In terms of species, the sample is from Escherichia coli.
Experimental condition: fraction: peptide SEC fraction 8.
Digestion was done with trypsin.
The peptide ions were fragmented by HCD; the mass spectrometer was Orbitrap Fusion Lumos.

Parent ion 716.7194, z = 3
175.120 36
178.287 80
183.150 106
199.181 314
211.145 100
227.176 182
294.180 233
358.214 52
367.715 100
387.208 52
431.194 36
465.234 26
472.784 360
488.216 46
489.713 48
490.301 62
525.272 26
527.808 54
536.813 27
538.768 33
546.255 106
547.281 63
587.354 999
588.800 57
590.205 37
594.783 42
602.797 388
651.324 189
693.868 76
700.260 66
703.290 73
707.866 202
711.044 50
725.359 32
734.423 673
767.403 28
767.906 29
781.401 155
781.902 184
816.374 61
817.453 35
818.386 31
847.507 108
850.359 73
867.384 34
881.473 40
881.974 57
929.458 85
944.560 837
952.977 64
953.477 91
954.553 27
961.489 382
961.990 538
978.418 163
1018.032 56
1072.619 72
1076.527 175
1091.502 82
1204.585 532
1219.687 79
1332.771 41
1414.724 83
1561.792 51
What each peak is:
- 175.120: y1
- 490.301: y4
- 587.354: y5
- 294.180: y5 2+
- 734.423: y6
- 367.715: y6 2+
- 847.507: y7
- 944.560: y8
- 472.784: y8 2+
- 1072.619: y9
- 536.813: y9 2+
- 1219.687: y10
- 1332.771: y11
- 881.473: y14 2+
- 961.489: y15 2+
- 1018.032: y16 2+
- 227.176: b2
- 387.208: b3
- 816.374: b6
- 929.458: b7
- 465.234: b7 2+
- 1076.527: b8
- 538.768: b8 2+
- 1204.585: b9
- 602.797: b9 2+
- 651.324: b10 2+
- 1414.724: b11
- 707.866: b11 2+
- 1561.792: b12
- 781.401: b12 2+
- 527.808: y9-H2O 2+
- 952.977: y15-NH3 2+
- 199.181: a2
- 711.044: precursor-NH3 3+
- 183.150: int. PL-CO
- 211.145: int. PL
- 358.214: int. PLF
- 590.205: int. C[Carbamidomethyl]EYH
- 781.902: b12 2+ 13C
- 881.974: y14 2+ 13C
- 953.477: y15-NH3 2+ 13C
- 961.990: y15 2+ 13C
Ranked matches: {"LLC[Carbamidomethyl]EYHLFQPLFPTITR": "confident, 99%"}
PTMs: carbamidomethylation on C3 | Chemical formula: C102H154N24O25S | Precursor error: +5.9 ppm | Bonds covered: 12 of 16 | Protein: Poly(A) polymerase I (pcnB, P0ABF3) | Residues: 265-281 | Organism: Escherichia coli | Observed mass: 2147.136 Da | Residues the ladder does not order: E4-H6, T14-T16